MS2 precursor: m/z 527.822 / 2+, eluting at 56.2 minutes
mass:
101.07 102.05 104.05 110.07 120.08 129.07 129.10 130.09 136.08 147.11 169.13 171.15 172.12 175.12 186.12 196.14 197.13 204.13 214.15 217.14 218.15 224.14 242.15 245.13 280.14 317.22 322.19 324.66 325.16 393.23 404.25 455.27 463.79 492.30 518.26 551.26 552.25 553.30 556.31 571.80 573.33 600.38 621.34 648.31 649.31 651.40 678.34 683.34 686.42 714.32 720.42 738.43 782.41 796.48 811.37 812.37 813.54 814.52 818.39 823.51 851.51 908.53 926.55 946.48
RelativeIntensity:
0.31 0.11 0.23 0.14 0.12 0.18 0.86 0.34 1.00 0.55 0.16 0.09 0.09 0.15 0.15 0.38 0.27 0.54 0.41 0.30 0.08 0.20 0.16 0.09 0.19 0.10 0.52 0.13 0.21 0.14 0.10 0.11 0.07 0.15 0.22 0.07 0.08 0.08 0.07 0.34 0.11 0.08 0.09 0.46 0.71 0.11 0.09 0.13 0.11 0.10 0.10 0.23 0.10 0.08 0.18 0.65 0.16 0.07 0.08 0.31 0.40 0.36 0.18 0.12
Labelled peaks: y1 147.11 | y2 204.13 | y3 317.22 | y4 404.25 | y6 600.38 | y9²⁺ 463.79 | y10²⁺ 492.30 | b2 129.07 | b3 242.15 | b5 455.27 | b8 738.43 | b9 851.51 | b10 908.53 | y1-H2O 129.10 | y1-NH3 130.09 | y2-H2O 186.12 | b3-H2O 224.14 | b8-H2O 720.42 | a2 101.07 | a3 214.15 | a9 823.51
Interpretation: AGIGRPVSLGK
Chance of being right: 0.99
Modifications: none
Chemical formula: C46H83N15O13
Calculated monoisotopic mass: 1053.6295 Da
Intensity explained: 39%
Observed mass: 1053.629 Da

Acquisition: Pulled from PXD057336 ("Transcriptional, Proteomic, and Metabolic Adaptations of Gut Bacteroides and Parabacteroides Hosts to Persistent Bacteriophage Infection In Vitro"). Protease used: trypsin. How were the spectra acquired? On Orbitrap Exploris 480, using HCD.